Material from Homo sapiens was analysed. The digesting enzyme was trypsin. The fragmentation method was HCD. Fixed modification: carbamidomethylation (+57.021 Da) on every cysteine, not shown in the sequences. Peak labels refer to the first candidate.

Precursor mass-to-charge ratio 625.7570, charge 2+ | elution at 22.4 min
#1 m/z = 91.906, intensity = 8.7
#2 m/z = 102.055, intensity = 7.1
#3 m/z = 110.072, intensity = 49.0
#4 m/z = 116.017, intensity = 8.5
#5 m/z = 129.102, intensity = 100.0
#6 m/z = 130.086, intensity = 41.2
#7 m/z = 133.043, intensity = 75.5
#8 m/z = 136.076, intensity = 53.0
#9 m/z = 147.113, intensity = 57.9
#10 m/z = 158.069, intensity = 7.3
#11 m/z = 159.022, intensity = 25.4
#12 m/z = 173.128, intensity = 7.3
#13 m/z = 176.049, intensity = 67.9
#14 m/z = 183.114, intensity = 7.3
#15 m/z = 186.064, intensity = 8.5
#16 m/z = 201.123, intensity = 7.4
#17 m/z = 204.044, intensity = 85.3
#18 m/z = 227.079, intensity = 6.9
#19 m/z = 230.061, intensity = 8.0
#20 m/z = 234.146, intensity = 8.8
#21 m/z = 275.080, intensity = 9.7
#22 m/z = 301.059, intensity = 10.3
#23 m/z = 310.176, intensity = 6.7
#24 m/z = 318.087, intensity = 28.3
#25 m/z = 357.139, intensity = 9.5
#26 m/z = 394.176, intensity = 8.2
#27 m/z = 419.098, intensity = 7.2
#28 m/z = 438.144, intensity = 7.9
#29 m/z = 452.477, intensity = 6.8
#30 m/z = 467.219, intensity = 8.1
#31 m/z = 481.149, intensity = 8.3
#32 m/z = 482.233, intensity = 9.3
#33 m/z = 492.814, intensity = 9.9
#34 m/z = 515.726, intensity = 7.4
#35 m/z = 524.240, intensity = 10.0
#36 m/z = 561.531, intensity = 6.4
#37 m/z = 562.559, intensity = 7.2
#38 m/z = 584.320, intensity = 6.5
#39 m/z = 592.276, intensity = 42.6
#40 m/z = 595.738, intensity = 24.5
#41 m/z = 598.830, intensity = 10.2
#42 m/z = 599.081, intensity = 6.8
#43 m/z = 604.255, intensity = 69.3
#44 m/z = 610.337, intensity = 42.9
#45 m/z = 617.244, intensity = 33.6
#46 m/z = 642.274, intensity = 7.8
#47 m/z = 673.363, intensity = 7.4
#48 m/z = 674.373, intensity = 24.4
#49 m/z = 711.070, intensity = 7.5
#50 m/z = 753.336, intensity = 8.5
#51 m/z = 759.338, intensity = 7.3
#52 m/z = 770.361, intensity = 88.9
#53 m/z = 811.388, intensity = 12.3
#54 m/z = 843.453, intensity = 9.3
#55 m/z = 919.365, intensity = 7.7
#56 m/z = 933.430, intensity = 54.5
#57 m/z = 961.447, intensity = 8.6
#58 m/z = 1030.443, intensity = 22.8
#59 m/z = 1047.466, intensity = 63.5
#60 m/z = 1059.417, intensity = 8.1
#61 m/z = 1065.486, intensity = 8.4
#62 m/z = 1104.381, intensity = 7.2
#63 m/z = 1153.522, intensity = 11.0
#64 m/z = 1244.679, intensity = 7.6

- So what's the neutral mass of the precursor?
  Result 1249.499 Da; calc: (m/z − 1.00728) × 2.

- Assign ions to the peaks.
  y1-H2O+ = 129.10, y1-NH3+ = 130.09, C(cam) immonium = 133.04, Y immonium = 136.08, y1+ = 147.11, a1+ = 176.05, b1+ = 204.04, b2-NH3+ = 301.06, y2+ = 310.18, b2+ = 318.09, internal NYC = 438.14, y7++ = 467.22, b3+ = 481.15, y8-NH3++ = 515.73, y8++ = 524.24, y5+ = 610.34, p-NH3++ = 617.24, y6-NH3+ = 753.34, y6+ = 770.36, y7+ = 933.43, y8-NH3+ = 1030.44, y8+ = 1047.47

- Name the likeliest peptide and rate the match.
  (+43.01)-CNYCGRSYK
Reliability: 99%
Alternative assignments: none found

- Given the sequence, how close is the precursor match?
  The expected m/z is 625.7557, making the error +2.1 ppm.

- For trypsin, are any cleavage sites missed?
  1 altogether: after R6.

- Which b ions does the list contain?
  b1, b2 and b3.

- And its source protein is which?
  Zinc finger protein Helios (IKZF2, Q9UKS7), residues 198 to 206 (other genes whose proteins hold it: 1).